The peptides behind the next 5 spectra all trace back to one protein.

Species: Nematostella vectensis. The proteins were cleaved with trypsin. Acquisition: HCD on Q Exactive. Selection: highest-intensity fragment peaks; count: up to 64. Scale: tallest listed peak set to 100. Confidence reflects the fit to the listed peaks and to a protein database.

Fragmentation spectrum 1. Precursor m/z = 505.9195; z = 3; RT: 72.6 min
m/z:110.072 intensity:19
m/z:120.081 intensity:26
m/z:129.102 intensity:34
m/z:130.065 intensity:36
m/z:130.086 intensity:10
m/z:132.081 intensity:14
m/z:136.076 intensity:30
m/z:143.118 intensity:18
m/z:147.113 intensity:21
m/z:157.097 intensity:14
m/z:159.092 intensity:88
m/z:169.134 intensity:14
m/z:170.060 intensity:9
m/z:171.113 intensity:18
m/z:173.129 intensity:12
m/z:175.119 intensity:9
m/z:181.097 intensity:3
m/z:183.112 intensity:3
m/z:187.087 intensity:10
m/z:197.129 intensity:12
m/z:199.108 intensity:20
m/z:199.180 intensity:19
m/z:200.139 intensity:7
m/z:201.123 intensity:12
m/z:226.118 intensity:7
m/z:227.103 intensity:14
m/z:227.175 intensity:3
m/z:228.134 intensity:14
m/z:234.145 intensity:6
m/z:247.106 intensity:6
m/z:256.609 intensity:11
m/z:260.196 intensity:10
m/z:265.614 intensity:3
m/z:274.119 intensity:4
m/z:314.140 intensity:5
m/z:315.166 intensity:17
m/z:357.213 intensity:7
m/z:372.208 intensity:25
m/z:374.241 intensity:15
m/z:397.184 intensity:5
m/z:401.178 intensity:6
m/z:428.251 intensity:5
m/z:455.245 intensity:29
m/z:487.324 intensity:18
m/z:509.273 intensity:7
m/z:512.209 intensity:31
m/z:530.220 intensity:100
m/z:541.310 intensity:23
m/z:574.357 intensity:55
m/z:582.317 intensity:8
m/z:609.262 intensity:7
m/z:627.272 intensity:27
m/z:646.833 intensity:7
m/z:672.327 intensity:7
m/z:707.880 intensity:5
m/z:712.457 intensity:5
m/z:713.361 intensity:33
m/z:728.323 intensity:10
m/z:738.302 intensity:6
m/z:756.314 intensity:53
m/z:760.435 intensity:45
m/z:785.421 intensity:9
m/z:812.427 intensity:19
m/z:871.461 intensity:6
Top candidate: EREDPEWSLNIK (prob. 0.99)
Fragment matches:
m/z:110.072 intensity:19 ion:none
m/z:120.081 intensity:26 ion:none
m/z:129.102 intensity:34 ion:y1-H2O+
m/z:130.065 intensity:36 ion:none
m/z:130.086 intensity:10 ion:y1-NH3+
m/z:132.081 intensity:14 ion:none
m/z:136.076 intensity:30 ion:none
m/z:143.118 intensity:18 ion:none
m/z:147.113 intensity:21 ion:y1+
m/z:157.097 intensity:14 ion:none
m/z:159.092 intensity:88 ion:Imm-W
m/z:169.134 intensity:14 ion:none
m/z:170.060 intensity:9 ion:none
m/z:171.113 intensity:18 ion:none
m/z:173.129 intensity:12 ion:internal SL-CO
m/z:175.119 intensity:9 ion:none
m/z:181.097 intensity:3 ion:none
m/z:183.112 intensity:3 ion:internal SL-H2O
m/z:187.087 intensity:10 ion:none
m/z:197.129 intensity:12 ion:none
m/z:199.108 intensity:20 ion:internal PE-CO
m/z:199.180 intensity:19 ion:none
m/z:200.139 intensity:7 ion:internal LN-CO
m/z:201.123 intensity:12 ion:internal SL
m/z:226.118 intensity:7 ion:none
m/z:227.103 intensity:14 ion:internal PE
m/z:227.175 intensity:3 ion:none
m/z:228.134 intensity:14 ion:internal LN
m/z:234.145 intensity:6 ion:none
m/z:247.106 intensity:6 ion:none
m/z:256.609 intensity:11 ion:b4-H2O++
m/z:260.196 intensity:10 ion:y2+
m/z:265.614 intensity:3 ion:b4++
m/z:274.119 intensity:4 ion:internal WS
m/z:314.140 intensity:5 ion:b5++
m/z:315.166 intensity:17 ion:internal SLN
m/z:357.213 intensity:7 ion:y3-NH3+
m/z:372.208 intensity:25 ion:y6-NH3++
m/z:374.241 intensity:15 ion:y3+
m/z:397.184 intensity:5 ion:b3-H2O+
m/z:401.178 intensity:6 ion:internal RED
m/z:428.251 intensity:5 ion:internal SLNI
m/z:455.245 intensity:29 ion:none
m/z:487.324 intensity:18 ion:y4+
m/z:509.273 intensity:7 ion:none
m/z:512.209 intensity:31 ion:b4-H2O+
m/z:530.220 intensity:100 ion:b4+
m/z:541.310 intensity:23 ion:none
m/z:574.357 intensity:55 ion:y5+
m/z:582.317 intensity:8 ion:none
m/z:609.262 intensity:7 ion:b5-H2O+
m/z:627.272 intensity:27 ion:b5+
m/z:646.833 intensity:7 ion:none
m/z:672.327 intensity:7 ion:none
m/z:707.880 intensity:5 ion:none
m/z:712.457 intensity:5 ion:none
m/z:713.361 intensity:33 ion:none
m/z:728.323 intensity:10 ion:a6+
m/z:738.302 intensity:6 ion:b6-H2O+
m/z:756.314 intensity:53 ion:b6+
m/z:760.435 intensity:45 ion:y6+
m/z:785.421 intensity:9 ion:none
m/z:812.427 intensity:19 ion:none
m/z:871.461 intensity:6 ion:y7-H2O+

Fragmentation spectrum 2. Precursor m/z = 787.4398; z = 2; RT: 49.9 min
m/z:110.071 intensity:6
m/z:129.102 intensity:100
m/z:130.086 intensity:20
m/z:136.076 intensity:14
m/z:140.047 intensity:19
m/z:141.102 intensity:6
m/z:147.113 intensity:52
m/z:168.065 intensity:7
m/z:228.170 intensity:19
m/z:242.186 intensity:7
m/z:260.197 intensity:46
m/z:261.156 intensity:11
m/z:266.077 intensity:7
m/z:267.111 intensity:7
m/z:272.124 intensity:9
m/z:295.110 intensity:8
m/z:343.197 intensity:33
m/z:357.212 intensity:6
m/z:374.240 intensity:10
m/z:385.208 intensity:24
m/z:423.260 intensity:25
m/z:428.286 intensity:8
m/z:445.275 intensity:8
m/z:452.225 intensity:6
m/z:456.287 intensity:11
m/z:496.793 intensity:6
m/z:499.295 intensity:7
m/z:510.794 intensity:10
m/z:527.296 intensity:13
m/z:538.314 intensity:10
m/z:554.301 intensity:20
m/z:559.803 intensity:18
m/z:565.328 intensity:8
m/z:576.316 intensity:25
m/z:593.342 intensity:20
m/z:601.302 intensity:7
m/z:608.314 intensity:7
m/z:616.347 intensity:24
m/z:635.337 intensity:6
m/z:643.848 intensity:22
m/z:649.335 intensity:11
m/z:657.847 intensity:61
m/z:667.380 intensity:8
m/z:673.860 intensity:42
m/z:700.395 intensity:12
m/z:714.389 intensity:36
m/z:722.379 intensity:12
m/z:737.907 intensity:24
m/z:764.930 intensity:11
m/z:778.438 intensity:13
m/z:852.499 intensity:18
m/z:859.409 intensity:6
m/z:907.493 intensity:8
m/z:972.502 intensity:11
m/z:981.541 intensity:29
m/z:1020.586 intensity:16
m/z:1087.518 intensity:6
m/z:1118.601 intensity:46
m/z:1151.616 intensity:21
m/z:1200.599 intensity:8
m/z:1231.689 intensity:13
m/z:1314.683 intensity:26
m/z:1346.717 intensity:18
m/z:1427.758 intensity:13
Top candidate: VKDIHEK[Carbamidomethyl]IMYIK (prob. 0.90)
Fragment matches:
m/z:110.071 intensity:6 ion:Imm-H
m/z:129.102 intensity:100 ion:y1-H2O+
m/z:130.086 intensity:20 ion:y1-NH3+
m/z:136.076 intensity:14 ion:Imm-Y
m/z:140.047 intensity:19 ion:none
m/z:141.102 intensity:6 ion:none
m/z:147.113 intensity:52 ion:y1+
m/z:168.065 intensity:7 ion:none
m/z:228.170 intensity:19 ion:b2+
m/z:242.186 intensity:7 ion:y2-H2O+
m/z:260.197 intensity:46 ion:y2+
m/z:261.156 intensity:11 ion:none
m/z:266.077 intensity:7 ion:none
m/z:267.111 intensity:7 ion:internal HE
m/z:272.124 intensity:9 ion:none
m/z:295.110 intensity:8 ion:internal MY
m/z:343.197 intensity:33 ion:b3+
m/z:357.212 intensity:6 ion:internal KDI
m/z:374.240 intensity:10 ion:none
m/z:385.208 intensity:24 ion:none
m/z:423.260 intensity:25 ion:y3+
m/z:428.286 intensity:8 ion:a4+
m/z:445.275 intensity:8 ion:none
m/z:452.225 intensity:6 ion:internal HEK[Carbamidomethyl]
m/z:456.287 intensity:11 ion:b4+
m/z:496.793 intensity:6 ion:none
m/z:499.295 intensity:7 ion:none
m/z:510.794 intensity:10 ion:b8++
m/z:527.296 intensity:13 ion:none
m/z:538.314 intensity:10 ion:none
m/z:554.301 intensity:20 ion:y4+
m/z:559.803 intensity:18 ion:y8++
m/z:565.328 intensity:8 ion:none
m/z:576.316 intensity:25 ion:b9++
m/z:593.342 intensity:20 ion:b5+
m/z:601.302 intensity:7 ion:none
m/z:608.314 intensity:7 ion:none
m/z:616.347 intensity:24 ion:y9++
m/z:635.337 intensity:6 ion:none
m/z:643.848 intensity:22 ion:none
m/z:649.335 intensity:11 ion:b10-NH3++
m/z:657.847 intensity:61 ion:b10++
m/z:667.380 intensity:8 ion:y5+
m/z:673.860 intensity:42 ion:y10++
m/z:700.395 intensity:12 ion:none
m/z:714.389 intensity:36 ion:b11++
m/z:722.379 intensity:12 ion:b6+
m/z:737.907 intensity:24 ion:y11++
m/z:764.930 intensity:11 ion:none
m/z:778.438 intensity:13 ion:parent-H2O++
m/z:852.499 intensity:18 ion:y6+
m/z:859.409 intensity:6 ion:none
m/z:907.493 intensity:8 ion:b7+
m/z:972.502 intensity:11 ion:none
m/z:981.541 intensity:29 ion:y7+
m/z:1020.586 intensity:16 ion:b8+
m/z:1087.518 intensity:6 ion:none
m/z:1118.601 intensity:46 ion:y8+
m/z:1151.616 intensity:21 ion:b9+
m/z:1200.599 intensity:8 ion:none
m/z:1231.689 intensity:13 ion:y9+
m/z:1314.683 intensity:26 ion:b10+
m/z:1346.717 intensity:18 ion:y10+
m/z:1427.758 intensity:13 ion:b11+

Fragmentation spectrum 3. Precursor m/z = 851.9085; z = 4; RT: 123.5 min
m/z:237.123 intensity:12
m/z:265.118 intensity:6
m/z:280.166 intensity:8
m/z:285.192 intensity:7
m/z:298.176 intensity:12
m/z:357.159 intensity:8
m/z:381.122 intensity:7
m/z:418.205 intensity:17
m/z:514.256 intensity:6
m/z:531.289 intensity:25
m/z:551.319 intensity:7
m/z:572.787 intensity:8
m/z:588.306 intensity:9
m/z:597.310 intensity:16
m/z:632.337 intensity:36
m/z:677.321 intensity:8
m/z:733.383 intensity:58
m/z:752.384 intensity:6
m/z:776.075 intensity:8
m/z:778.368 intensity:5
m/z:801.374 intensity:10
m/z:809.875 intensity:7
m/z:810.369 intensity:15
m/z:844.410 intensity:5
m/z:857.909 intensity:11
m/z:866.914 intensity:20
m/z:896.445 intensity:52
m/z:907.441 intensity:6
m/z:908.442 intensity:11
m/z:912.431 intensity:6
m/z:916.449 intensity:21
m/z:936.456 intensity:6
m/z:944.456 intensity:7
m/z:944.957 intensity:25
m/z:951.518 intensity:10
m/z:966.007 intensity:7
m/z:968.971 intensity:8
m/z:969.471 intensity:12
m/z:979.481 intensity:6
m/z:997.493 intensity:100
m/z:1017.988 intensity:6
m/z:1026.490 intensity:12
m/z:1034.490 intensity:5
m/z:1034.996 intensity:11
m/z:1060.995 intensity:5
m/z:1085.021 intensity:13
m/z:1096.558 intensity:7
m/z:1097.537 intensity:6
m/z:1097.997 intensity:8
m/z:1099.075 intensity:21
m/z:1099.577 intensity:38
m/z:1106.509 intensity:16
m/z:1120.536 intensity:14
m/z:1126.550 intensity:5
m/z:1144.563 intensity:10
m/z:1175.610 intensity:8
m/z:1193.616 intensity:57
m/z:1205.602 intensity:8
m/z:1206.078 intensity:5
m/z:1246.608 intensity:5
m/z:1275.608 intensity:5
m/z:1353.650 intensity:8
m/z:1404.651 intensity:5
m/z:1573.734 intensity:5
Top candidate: TKHEN[Deamidated]SVFTVMENTLVGYC[Carbamidomethyl]PVTYTTLNER (prob. 0.85); else something else (prob. 0.15)
Fragment matches:
m/z:237.123 intensity:12 ion:internal TY-CO
m/z:265.118 intensity:6 ion:internal TY
m/z:280.166 intensity:8 ion:internal PVT-H2O
m/z:285.192 intensity:7 ion:none
m/z:298.176 intensity:12 ion:internal PVT
m/z:357.159 intensity:8 ion:internal C[Carbamidomethyl]PV
m/z:381.122 intensity:7 ion:internal GYC[Carbamidomethyl]
m/z:418.205 intensity:17 ion:y3+
m/z:514.256 intensity:6 ion:y4-NH3+
m/z:531.289 intensity:25 ion:y4+
m/z:551.319 intensity:7 ion:none
m/z:572.787 intensity:8 ion:b10++
m/z:588.306 intensity:9 ion:y10-H2O++
m/z:597.310 intensity:16 ion:y10++
m/z:632.337 intensity:36 ion:y5+
m/z:677.321 intensity:8 ion:y11++
m/z:733.383 intensity:58 ion:y6+
m/z:752.384 intensity:6 ion:none
m/z:776.075 intensity:8 ion:none
m/z:778.368 intensity:5 ion:y13-H2O++
m/z:801.374 intensity:10 ion:b14-H2O++
m/z:809.875 intensity:7 ion:none
m/z:810.369 intensity:15 ion:b14++
m/z:844.410 intensity:5 ion:none
m/z:857.909 intensity:11 ion:b15-H2O++
m/z:866.914 intensity:20 ion:b15++
m/z:896.445 intensity:52 ion:y7+
m/z:907.441 intensity:6 ion:b16-H2O++
m/z:908.442 intensity:11 ion:none
m/z:912.431 intensity:6 ion:none
m/z:916.449 intensity:21 ion:b16++
m/z:936.456 intensity:6 ion:b17-NH3++
m/z:944.456 intensity:7 ion:b8+
m/z:944.957 intensity:25 ion:b17++
m/z:951.518 intensity:10 ion:none
m/z:966.007 intensity:7 ion:none
m/z:968.971 intensity:8 ion:none
m/z:969.471 intensity:12 ion:none
m/z:979.481 intensity:6 ion:y8-H2O+
m/z:997.493 intensity:100 ion:y8+
m/z:1017.988 intensity:6 ion:b18-NH3++
m/z:1026.490 intensity:12 ion:b18++
m/z:1034.490 intensity:5 ion:b27+++
m/z:1034.996 intensity:11 ion:none
m/z:1060.995 intensity:5 ion:none
m/z:1085.021 intensity:13 ion:none
m/z:1096.558 intensity:7 ion:y9+
m/z:1097.537 intensity:6 ion:none
m/z:1097.997 intensity:8 ion:b19-NH3++
m/z:1099.075 intensity:21 ion:none
m/z:1099.577 intensity:38 ion:none
m/z:1106.509 intensity:16 ion:b19++
m/z:1120.536 intensity:14 ion:none
m/z:1126.550 intensity:5 ion:b10-H2O+
m/z:1144.563 intensity:10 ion:b10+
m/z:1175.610 intensity:8 ion:y10-H2O+
m/z:1193.616 intensity:57 ion:y10+
m/z:1205.602 intensity:8 ion:none
m/z:1206.078 intensity:5 ion:none
m/z:1246.608 intensity:5 ion:none
m/z:1275.608 intensity:5 ion:b11+
m/z:1353.650 intensity:8 ion:y11+
m/z:1404.651 intensity:5 ion:b12+
m/z:1573.734 intensity:5 ion:y13+

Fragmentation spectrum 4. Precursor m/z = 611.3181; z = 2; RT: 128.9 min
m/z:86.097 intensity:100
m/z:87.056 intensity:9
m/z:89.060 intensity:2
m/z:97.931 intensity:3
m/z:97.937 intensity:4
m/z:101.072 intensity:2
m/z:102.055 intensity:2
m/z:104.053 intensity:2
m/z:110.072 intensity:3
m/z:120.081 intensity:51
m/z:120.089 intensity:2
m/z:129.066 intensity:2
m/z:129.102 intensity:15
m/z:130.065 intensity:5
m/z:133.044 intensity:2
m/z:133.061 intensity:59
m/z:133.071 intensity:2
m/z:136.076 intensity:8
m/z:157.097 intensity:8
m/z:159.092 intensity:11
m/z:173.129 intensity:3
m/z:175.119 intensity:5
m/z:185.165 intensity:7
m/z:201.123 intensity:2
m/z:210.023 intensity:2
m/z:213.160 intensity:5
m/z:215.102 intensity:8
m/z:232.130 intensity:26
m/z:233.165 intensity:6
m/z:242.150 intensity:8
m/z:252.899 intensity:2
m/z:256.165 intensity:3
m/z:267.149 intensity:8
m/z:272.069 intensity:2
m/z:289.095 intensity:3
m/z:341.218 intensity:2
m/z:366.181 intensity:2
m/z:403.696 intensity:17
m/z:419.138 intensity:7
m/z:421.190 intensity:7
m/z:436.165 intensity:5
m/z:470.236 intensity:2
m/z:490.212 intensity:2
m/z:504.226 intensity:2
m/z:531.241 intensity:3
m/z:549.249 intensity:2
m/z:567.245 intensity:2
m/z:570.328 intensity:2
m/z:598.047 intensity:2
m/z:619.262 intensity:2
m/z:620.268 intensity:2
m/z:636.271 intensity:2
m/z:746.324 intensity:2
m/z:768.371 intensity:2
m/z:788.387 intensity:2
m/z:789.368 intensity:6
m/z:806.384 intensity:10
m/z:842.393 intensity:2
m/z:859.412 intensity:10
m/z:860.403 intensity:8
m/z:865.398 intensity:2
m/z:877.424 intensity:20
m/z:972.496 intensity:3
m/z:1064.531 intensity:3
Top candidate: QC[Carbamidomethyl]FLSLGALVN (prob. 0.99)
Fragment matches:
m/z:86.097 intensity:100 ion:Imm-L/I
m/z:87.056 intensity:9 ion:Imm-N
m/z:89.060 intensity:2 ion:none
m/z:97.931 intensity:3 ion:none
m/z:97.937 intensity:4 ion:none
m/z:101.072 intensity:2 ion:a1+
m/z:102.055 intensity:2 ion:none
m/z:104.053 intensity:2 ion:none
m/z:110.072 intensity:3 ion:none
m/z:120.081 intensity:51 ion:Imm-F
m/z:120.089 intensity:2 ion:none
m/z:129.066 intensity:2 ion:internal GA
m/z:129.102 intensity:15 ion:none
m/z:130.065 intensity:5 ion:none
m/z:133.044 intensity:2 ion:Imm-C(cam)
m/z:133.061 intensity:59 ion:y1+
m/z:133.071 intensity:2 ion:none
m/z:136.076 intensity:8 ion:none
m/z:157.097 intensity:8 ion:none
m/z:159.092 intensity:11 ion:none
m/z:173.129 intensity:3 ion:internal LS-CO
m/z:175.119 intensity:5 ion:none
m/z:185.165 intensity:7 ion:internal LV-CO
m/z:201.123 intensity:2 ion:internal LS
m/z:210.023 intensity:2 ion:none
m/z:213.160 intensity:5 ion:internal LV
m/z:215.102 intensity:8 ion:y2-NH3+
m/z:232.130 intensity:26 ion:y2+
m/z:233.165 intensity:6 ion:none
m/z:242.150 intensity:8 ion:internal LGA
m/z:252.899 intensity:2 ion:none
m/z:256.165 intensity:3 ion:none
m/z:267.149 intensity:8 ion:none
m/z:272.069 intensity:2 ion:b2-NH3+
m/z:289.095 intensity:3 ion:b2+
m/z:341.218 intensity:2 ion:internal GALV
m/z:366.181 intensity:2 ion:none
m/z:403.696 intensity:17 ion:none
m/z:419.138 intensity:7 ion:b3-NH3+
m/z:421.190 intensity:7 ion:internal C[Carbamidomethyl]FL
m/z:436.165 intensity:5 ion:b3+
m/z:470.236 intensity:2 ion:none
m/z:490.212 intensity:2 ion:none
m/z:504.226 intensity:2 ion:none
m/z:531.241 intensity:3 ion:b4-H2O+
m/z:549.249 intensity:2 ion:b4+
m/z:567.245 intensity:2 ion:none
m/z:570.328 intensity:2 ion:none
m/z:598.047 intensity:2 ion:none
m/z:619.262 intensity:2 ion:b5-NH3+
m/z:620.268 intensity:2 ion:none
m/z:636.271 intensity:2 ion:none
m/z:746.324 intensity:2 ion:none
m/z:768.371 intensity:2 ion:none
m/z:788.387 intensity:2 ion:none
m/z:789.368 intensity:6 ion:b7-NH3+
m/z:806.384 intensity:10 ion:b7+
m/z:842.393 intensity:2 ion:none
m/z:859.412 intensity:10 ion:b8-H2O+
m/z:860.403 intensity:8 ion:b8-NH3+
m/z:865.398 intensity:2 ion:none
m/z:877.424 intensity:20 ion:b8+
m/z:972.496 intensity:3 ion:b9-H2O+
m/z:1064.531 intensity:3 ion:none

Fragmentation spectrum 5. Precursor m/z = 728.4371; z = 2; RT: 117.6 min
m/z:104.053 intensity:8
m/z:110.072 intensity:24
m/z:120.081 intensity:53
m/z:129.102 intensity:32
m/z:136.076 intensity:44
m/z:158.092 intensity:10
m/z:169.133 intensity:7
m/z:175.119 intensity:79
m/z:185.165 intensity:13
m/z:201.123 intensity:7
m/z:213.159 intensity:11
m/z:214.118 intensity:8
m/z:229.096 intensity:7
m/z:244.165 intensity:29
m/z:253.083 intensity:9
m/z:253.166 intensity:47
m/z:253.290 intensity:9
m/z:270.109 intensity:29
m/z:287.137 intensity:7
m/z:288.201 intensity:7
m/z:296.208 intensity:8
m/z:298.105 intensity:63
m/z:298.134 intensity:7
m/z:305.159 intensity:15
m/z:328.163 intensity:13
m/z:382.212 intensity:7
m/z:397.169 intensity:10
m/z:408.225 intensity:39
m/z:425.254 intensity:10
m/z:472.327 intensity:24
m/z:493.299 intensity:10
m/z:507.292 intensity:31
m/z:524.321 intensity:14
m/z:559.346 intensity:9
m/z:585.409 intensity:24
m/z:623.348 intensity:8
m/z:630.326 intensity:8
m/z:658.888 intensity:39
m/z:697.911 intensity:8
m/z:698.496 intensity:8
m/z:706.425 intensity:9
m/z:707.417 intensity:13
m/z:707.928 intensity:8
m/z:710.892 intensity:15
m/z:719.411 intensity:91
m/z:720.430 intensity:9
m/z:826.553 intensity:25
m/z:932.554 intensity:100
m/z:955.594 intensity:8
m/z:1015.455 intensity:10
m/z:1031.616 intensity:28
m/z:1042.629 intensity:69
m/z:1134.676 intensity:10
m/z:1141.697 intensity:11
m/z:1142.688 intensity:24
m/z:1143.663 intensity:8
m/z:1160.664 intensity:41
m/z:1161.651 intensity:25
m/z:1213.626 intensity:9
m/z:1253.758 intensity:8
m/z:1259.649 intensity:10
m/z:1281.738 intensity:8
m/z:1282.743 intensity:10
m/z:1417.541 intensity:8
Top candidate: [Delta:H(2)C(2)]-LREVPVLSTLFR (prob. 0.85); else something else (prob. 0.15)
Fragment matches:
m/z:104.053 intensity:8 ion:none
m/z:110.072 intensity:24 ion:none
m/z:120.081 intensity:53 ion:Imm-F
m/z:129.102 intensity:32 ion:none
m/z:136.076 intensity:44 ion:none
m/z:158.092 intensity:10 ion:y1-NH3+
m/z:169.133 intensity:7 ion:none
m/z:175.119 intensity:79 ion:y1+
m/z:185.165 intensity:13 ion:internal VL-CO
m/z:201.123 intensity:7 ion:internal LS
m/z:213.159 intensity:11 ion:internal VL
m/z:214.118 intensity:8 ion:none
m/z:229.096 intensity:7 ion:none
m/z:244.165 intensity:29 ion:none
m/z:253.083 intensity:9 ion:none
m/z:253.166 intensity:47 ion:none
m/z:253.290 intensity:9 ion:none
m/z:270.109 intensity:29 ion:none
m/z:287.137 intensity:7 ion:none
m/z:288.201 intensity:7 ion:none
m/z:296.208 intensity:8 ion:b2+
m/z:298.105 intensity:63 ion:none
m/z:298.134 intensity:7 ion:none
m/z:305.159 intensity:15 ion:y2-NH3+
m/z:328.163 intensity:13 ion:none
m/z:382.212 intensity:7 ion:none
m/z:397.169 intensity:10 ion:none
m/z:408.225 intensity:39 ion:b3-NH3+
m/z:425.254 intensity:10 ion:b3+
m/z:472.327 intensity:24 ion:none
m/z:493.299 intensity:10 ion:none
m/z:507.292 intensity:31 ion:b4-NH3+
m/z:524.321 intensity:14 ion:b4+
m/z:559.346 intensity:9 ion:none
m/z:585.409 intensity:24 ion:none
m/z:623.348 intensity:8 ion:y5+
m/z:630.326 intensity:8 ion:none
m/z:658.888 intensity:39 ion:y11++
m/z:697.911 intensity:8 ion:none
m/z:698.496 intensity:8 ion:none
m/z:706.425 intensity:9 ion:none
m/z:707.417 intensity:13 ion:none
m/z:707.928 intensity:8 ion:none
m/z:710.892 intensity:15 ion:none
m/z:719.411 intensity:91 ion:y6-NH3+
m/z:720.430 intensity:9 ion:b6+
m/z:826.553 intensity:25 ion:none
m/z:932.554 intensity:100 ion:y8+
m/z:955.594 intensity:8 ion:none
m/z:1015.455 intensity:10 ion:none
m/z:1031.616 intensity:28 ion:y9+
m/z:1042.629 intensity:69 ion:none
m/z:1134.676 intensity:10 ion:b10+
m/z:1141.697 intensity:11 ion:none
m/z:1142.688 intensity:24 ion:none
m/z:1143.663 intensity:8 ion:y10-NH3+
m/z:1160.664 intensity:41 ion:y10+
m/z:1161.651 intensity:25 ion:none
m/z:1213.626 intensity:9 ion:none
m/z:1253.758 intensity:8 ion:a11+
m/z:1259.649 intensity:10 ion:none
m/z:1281.738 intensity:8 ion:b11+
m/z:1282.743 intensity:10 ion:b11+ isotope
m/z:1417.541 intensity:8 ion:none

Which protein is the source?
Vitellogenin (NEMVEDRAFT_v1g205229, A7S177).

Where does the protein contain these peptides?
EREDPEWSLNIK (193-204), TKHENSVFTVMENTLVGYCPVTYTTLNER (217-245), QCFLSLGALVN (515-525), VKDIHEKIMYIK (557-568), LREVPVLSTLFR (1092-1103).

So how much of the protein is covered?
76/1488 residues (5%).